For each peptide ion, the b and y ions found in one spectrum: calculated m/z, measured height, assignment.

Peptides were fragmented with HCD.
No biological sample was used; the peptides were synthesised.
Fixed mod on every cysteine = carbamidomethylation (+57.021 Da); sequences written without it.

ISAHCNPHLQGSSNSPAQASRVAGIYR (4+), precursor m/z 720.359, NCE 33
175.119:184 <y1>|201.123:86 <b2>|338.182:39 <y2>|342.150:16 <b6++>|409.219:99 <b4>|
451.266:7 <y3>|459.206:342 <b8++>|461.267:12 <y8++>|496.785:23 <y9++>|508.288:36 <y4>|
515.748:94 <b9++>|560.815:27 <y10++>|569.250:47 <b5>|579.325:56 <y5>|579.777:93 <b10++>|
596.333:27 <y11++>|608.288:27 <b11++>|616.982:9 <y18+++>|644.860:256 <y12++>|651.804:15 <b12++>|
654.677:12 <y19+++>|678.393:56 <y6>|683.293:173 <b6>|688.376:181 <y13++>|700.363:133 <y20+++>|
732.714:216 <y21+++>|745.397:148 <y14++>|752.341:34 <b14++>|770.728:28 <y22+++>|780.346:79 <b7>|
788.913:221 <y15++>|795.858:20 <b15++>|810.056:11 <b24+++>|824.072:284 <y23+++>|832.429:233 <y16++>|
860.940:999 <y17++>|869.758:159 <y24+++>|893.437:101 <y25+++>|922.448:114 <y26+++>|924.969:910 <y18++>|
981.511:484 <y19++>|1030.489:26 <b9>|1050.041:67 <y20++>|1098.567:162 <y21++>|1155.589:44 <y22++>|
1158.547:11 <b10>|1214.580:9 <b24++>|1215.569:15 <b11>|1235.604:37 <y23++>

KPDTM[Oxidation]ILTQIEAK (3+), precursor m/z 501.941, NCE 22
147.113:18 <y1>|218.150:70 <y2>|226.155:6 <b2>|230.642:3 <y4++>|294.671:20 <y5++>|
295.136:90 <b5++>|341.182:5 <b3>|345.195:113 <y6++>|347.193:36 <y3>|351.678:133 <b6++>|
401.737:62 <y7++>|408.220:144 <b7++>|442.230:19 <b4>|458.279:12 <y8++>|458.744:133 <b8++>|
460.277:100 <y4>|522.773:22 <b9++>|531.797:4 <y9++>|579.315:11 <b10++>|582.321:3 <y10++>|
588.335:185 <y5>|589.265:288 <b5>|643.837:10 <b11++>|679.355:29 <b12++>|688.361:14 <y12++>|
689.383:999 <y6>|702.349:659 <b6>|802.467:162 <y7>|815.433:85 <b7>|915.551:23 <y8>|
916.481:18 <b8>|1044.539:11 <b9>

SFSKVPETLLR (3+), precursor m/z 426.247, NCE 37
175.119:313 <y1>|201.147:3 <y3++>|235.108:85 <b2>|288.203:188 <y2>|322.140:13 <b3>|
364.719:80 <y6++>|401.287:166 <y3>|414.253:4 <y7++>|450.235:17 <b4>|502.335:430 <y4>|
549.303:90 <b5>|595.351:8 <y10++>|631.377:170 <y5>|728.430:999 <y6>|827.499:172 <y7>|
955.594:11 <y8>

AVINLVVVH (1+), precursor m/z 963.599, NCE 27
156.077:294 <y1>|171.113:29 <b2>|255.145:256 <y2>|284.197:64 <b3>|354.214:512 <y3>|
398.240:402 <b4>|453.282:198 <y4>|511.324:844 <b5>|566.366:82 <y5>|610.392:999 <b6>|
680.409:97 <y6>|709.461:781 <b7>|793.493:96 <y7>|808.529:289 <b8>

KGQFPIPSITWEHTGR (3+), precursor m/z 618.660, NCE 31
175.119:663 <y1>|186.124:156 <b2>|232.140:166 <y2>|235.627:256 <y4++>|279.655:91 <b5++>|
314.182:118 <b3>|333.188:423 <y3>|393.188:274 <y6++>|428.240:85 <b8++>|443.712:354 <y7++>|
461.251:710 <b4>|470.247:750 <y4>|500.254:117 <y8++>|543.770:82 <y9++>|558.303:287 <b5>|
592.296:965 <y10++>|599.290:773 <y5>|671.388:916 <b6>|697.365:217 <y12++>|761.396:96 <b13++>|
770.899:85 <y13++>|785.369:990 <y6>|840.431:77 <b15++>|855.472:522 <b8>|886.417:999 <y7>|
968.556:254 <b9>|999.501:158 <y8>|1069.604:211 <b10>|1086.533:193 <y9>|1183.585:668 <y10>|
1393.722:97 <y12>

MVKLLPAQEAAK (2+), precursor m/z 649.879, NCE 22
147.113:114 <y1>|218.150:26 <y2>|231.116:70 <b2>|359.211:127 <b3>|472.295:350 <b4>|
534.824:605 <y10++>|584.358:55 <y11++>|585.379:514 <b5>|714.378:999 <y7>|827.462:413 <y8>|
940.546:324 <y9>|1068.641:93 <y10>

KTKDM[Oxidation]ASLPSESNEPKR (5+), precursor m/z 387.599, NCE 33
175.119:999 <y1>|200.637:295 <y3++>|230.150:59 <b2>|303.214:202 <y2>|310.657:18 <b5++>|
322.180:134 <y5++>|346.176:54 <b6++>|348.509:146 <y9+++>|358.245:28 <b3>|365.696:444 <y6++>|
389.692:190 <b7++>|400.267:928 <y3>|430.217:149 <y7++>|446.234:131 <b8++>|473.733:346 <y8++>|
522.259:92 <y9++>|529.309:218 <y4>|538.276:39 <b10++>|620.307:55 <b5>|643.352:205 <y5>|
691.344:48 <b6>|730.384:371 <y6>|778.376:58 <b7>|859.427:54 <y7>|946.459:65 <y8>

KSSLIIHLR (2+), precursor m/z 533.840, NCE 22
175.119:999 <y1>|216.134:205 <b2>|288.203:159 <y2>|416.250:142 <b4>|425.262:213 <y3>|
426.277:153 <y7++>|469.793:426 <y8++>|538.346:381 <y4>|651.430:324 <y5>|851.546:464 <y7>|
938.578:681 <y8>